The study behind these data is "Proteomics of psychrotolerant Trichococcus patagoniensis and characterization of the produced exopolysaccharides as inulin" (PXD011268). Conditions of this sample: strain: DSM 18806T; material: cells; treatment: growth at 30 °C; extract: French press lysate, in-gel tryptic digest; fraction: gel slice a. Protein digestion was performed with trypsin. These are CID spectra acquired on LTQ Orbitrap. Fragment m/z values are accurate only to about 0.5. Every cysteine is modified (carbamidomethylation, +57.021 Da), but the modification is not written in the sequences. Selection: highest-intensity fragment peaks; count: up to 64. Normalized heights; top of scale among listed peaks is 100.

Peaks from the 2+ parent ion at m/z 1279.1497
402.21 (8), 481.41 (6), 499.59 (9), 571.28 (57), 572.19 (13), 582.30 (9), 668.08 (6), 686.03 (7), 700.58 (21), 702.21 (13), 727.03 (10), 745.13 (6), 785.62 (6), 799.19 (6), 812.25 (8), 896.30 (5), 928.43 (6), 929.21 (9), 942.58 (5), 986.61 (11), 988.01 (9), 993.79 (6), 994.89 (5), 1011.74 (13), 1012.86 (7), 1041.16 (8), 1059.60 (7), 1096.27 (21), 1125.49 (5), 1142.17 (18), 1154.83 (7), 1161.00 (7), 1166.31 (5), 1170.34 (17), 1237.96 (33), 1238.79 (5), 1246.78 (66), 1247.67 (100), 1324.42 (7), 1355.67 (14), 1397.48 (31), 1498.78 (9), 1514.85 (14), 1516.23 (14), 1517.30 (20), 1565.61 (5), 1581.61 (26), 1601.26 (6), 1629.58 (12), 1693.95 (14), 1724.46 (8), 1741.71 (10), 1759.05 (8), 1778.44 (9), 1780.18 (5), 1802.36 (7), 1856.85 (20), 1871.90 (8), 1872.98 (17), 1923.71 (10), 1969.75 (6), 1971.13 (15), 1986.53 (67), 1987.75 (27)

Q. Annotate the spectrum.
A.
571.28: y5
572.19: y5+i
668.08: y6-18
686.03: y6
799.19: y7
928.43: b9
929.21: y16^2
986.61: y17^2
993.79: b18^2
1170.34: b11
1397.48: b13
1498.78: b14
1629.58: y14
1741.71: b16-17
1856.85: y16
1871.90: b17
1969.75: b18-17
1986.53: b18

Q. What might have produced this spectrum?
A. ALGKESDVQIENLTM(ox)LLDGYFGK - 0.99

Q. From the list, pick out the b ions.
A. b9, b11, b13, b14, b17 and b18.

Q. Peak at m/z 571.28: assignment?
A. The peak at m/z 571.28 belongs to y5, i.e. the last 5 residues (GYFGK), charge 1+.